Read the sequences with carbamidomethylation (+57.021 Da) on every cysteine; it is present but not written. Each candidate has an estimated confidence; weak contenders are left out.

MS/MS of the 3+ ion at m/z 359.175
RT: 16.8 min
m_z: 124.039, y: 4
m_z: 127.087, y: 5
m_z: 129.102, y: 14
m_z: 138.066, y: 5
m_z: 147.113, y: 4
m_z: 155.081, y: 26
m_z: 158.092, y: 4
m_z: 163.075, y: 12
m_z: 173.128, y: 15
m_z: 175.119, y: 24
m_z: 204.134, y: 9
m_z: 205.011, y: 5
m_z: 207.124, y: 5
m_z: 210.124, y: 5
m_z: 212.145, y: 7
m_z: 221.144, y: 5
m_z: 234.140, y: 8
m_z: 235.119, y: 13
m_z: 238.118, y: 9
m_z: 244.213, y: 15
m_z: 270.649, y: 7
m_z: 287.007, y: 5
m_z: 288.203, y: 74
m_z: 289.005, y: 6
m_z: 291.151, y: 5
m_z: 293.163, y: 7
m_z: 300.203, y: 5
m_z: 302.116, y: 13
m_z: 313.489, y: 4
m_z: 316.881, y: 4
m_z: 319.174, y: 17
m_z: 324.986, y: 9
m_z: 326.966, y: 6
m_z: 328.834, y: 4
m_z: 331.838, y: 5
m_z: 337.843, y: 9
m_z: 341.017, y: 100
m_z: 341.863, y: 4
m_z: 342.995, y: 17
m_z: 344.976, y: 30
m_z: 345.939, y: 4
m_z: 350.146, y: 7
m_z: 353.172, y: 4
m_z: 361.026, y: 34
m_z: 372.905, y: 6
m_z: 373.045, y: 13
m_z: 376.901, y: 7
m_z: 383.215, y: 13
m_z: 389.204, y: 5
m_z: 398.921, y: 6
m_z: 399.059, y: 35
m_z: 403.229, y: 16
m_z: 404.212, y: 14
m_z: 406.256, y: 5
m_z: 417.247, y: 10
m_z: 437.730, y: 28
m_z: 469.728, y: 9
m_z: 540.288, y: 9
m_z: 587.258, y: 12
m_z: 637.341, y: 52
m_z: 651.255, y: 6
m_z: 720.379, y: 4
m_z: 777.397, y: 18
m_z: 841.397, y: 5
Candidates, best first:
1. HPGM(+15.99)PHDIR 99%
Theoretical neutral mass: 1074.5029 Da | Explained intensity: 39% | Bonds covered: 7 of 8 | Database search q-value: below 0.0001 | Observed mass: 1074.503 Da | Stretches of unproven order: G3-M4
Assignments:
  175.12 y1+
  288.20 y2+
  403.23 y3+
  540.29 y4+
  270.65 y4++
  637.34 y5+
  319.17 y5++
  841.40 y7+
  469.73 y8++
  313.49 y8+++
  235.12 b2+
  158.09 y1-NH3+
  720.38 y6-CH4SO+
  777.40 y7-CH4SO+
  437.73 y8-CH4SO++
  207.12 a2+
  337.84 precursor-CH4SO+++
  353.17 precursor-H2O+++
  302.12 int PGM(+15.99)
  350.15 int PHD
  651.26 int PGM(+15.99)PHD

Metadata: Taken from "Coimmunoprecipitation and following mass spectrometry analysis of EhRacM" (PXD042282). The biological source of the sample is Entamoeba histolytica HM-1:IMSS. Sample details: strain: HM-1:IMSS; material: trophozoites; genotype: empty vector (pEhEx-HA mock); treatment: DSP crosslinking; medium: BIS medium; extract: anti-HA co-immunoprecipitation eluate. Protease for the digest: trypsin. MS instrument: Orbitrap Fusion Lumos.